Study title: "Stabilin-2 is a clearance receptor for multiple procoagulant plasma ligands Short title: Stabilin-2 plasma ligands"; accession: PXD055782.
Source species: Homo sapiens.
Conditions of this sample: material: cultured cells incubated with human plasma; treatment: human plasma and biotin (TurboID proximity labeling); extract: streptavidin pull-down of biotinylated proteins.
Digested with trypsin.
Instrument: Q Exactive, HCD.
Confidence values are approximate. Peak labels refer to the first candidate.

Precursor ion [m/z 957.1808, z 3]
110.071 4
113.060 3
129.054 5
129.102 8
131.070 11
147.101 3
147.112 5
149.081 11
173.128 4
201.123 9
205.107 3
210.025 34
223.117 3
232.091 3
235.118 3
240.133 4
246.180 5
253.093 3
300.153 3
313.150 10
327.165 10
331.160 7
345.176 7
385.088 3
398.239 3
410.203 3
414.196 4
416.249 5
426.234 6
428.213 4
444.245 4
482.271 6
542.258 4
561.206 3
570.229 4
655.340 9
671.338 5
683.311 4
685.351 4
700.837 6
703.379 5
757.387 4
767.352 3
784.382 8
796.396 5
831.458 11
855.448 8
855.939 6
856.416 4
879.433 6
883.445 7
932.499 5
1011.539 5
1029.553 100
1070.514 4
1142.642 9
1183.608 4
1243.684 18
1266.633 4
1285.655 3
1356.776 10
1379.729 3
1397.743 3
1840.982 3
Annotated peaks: 110.071 is imm H; 129.102 is y1-H2O; 147.112 is y1; 173.128 is a2; 201.123 is b2; 232.091 is internal SGS; 240.133 is b3-H2O; 246.180 is y2; 253.093 is internal HD; 327.165 is b4-H2O; 331.160 is internal SGSV; 345.176 is b4; 416.249 is a5; 426.234 is b5-H2O; 428.213 is internal PTGAT; 444.245 is b5; 542.258 is internal PTGATN; 570.229 is internal PGYHD; 683.311 is internal PGYHDI; 685.351 is b8-H2O; 700.837 is b14²⁺; 757.387 is b15²⁺; 831.458 is b9; 855.448 is b17-H2O²⁺; 855.939 is b17-NH3²⁺; 932.499 is y9; 1011.539 is y10-H2O; 1029.553 is y10; 1142.642 is y11; 1243.684 is y12; 1285.655 is b13; 1356.776 is y13; 1840.982 is b18
Possible sequences:
- ISGSVTSAKPGYHDIITIPTGATNIEVK 90%
Elemental formula: C127H209N33O42
Calculated monoisotopic mass: 2868.5233 Da
Mass error: -0.9 ppm
Backbone bonds with an ion: 13 of 27
Measured neutral mass: 2868.521 Da
Residues whose order the peaks leave open: I1-S2, G3-S4, T6-K9, P10-H13, T20-E26